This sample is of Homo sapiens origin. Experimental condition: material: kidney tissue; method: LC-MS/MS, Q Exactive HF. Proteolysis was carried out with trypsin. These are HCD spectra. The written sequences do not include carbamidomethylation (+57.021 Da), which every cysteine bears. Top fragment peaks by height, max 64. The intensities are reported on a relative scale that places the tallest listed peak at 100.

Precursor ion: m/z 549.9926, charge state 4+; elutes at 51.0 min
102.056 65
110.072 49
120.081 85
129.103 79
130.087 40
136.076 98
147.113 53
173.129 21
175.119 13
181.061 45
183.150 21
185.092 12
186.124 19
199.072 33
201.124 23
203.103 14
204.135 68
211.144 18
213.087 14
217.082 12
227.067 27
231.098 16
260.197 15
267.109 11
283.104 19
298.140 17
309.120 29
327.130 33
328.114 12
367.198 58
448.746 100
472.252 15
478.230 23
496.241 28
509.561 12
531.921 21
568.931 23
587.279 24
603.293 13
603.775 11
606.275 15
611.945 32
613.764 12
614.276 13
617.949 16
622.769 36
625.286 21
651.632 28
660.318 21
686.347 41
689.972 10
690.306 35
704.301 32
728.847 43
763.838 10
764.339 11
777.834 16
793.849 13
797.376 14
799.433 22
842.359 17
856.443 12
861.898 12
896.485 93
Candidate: EDTEEHHLRDYFEEYGK 70%; EDTEEHHLRDYFEQ(+0.98)YGK 20%
Different peptides fit this precursor.
Fragment assignments for the leading candidate:
102.056 65 a1
110.072 49 immonium H
120.081 85 immonium F
129.103 79 y1-H2O
130.087 40 y1-NH3
136.076 98 immonium Y
147.113 53 y1
173.129 21 ?
175.119 13 ?
181.061 45 ?
183.150 21 ?
185.092 12 ?
186.124 19 y2-H2O
199.072 33 ?
201.124 23 ?
203.103 14 internal TE-CO
204.135 68 y2
211.144 18 ?
213.087 14 internal TE-H2O
217.082 12 a2
227.067 27 b2-H2O
231.098 16 internal TE
260.197 15 ?
267.109 11 internal EH
283.104 19 ?
298.140 17 ?
309.120 29 ?
327.130 33 ?
328.114 12 b3-H2O
367.198 58 y3
448.746 100 ?
472.252 15 ?
478.230 23 y4-H2O
496.241 28 y4
509.561 12 ?
531.921 21 y12+++
568.931 23 ?
587.279 24 ?
603.293 13 ?
603.775 11 y9++
606.275 15 ?
611.945 32 ?
613.764 12 ?
614.276 13 ?
617.949 16 y14+++
622.769 36 b10-H2O++
625.286 21 y5
651.632 28 y15+++
660.318 21 y10++
686.347 41 ?
689.972 10 y16+++
690.306 35 ?
704.301 32 b11-H2O++
728.847 43 y11++
763.838 10 ?
764.339 11 ?
777.834 16 b12-H2O++
793.849 13 ?
797.376 14 y12++
799.433 22 ?
842.359 17 b13-H2O++
856.443 12 ?
861.898 12 y13++
896.485 93 ?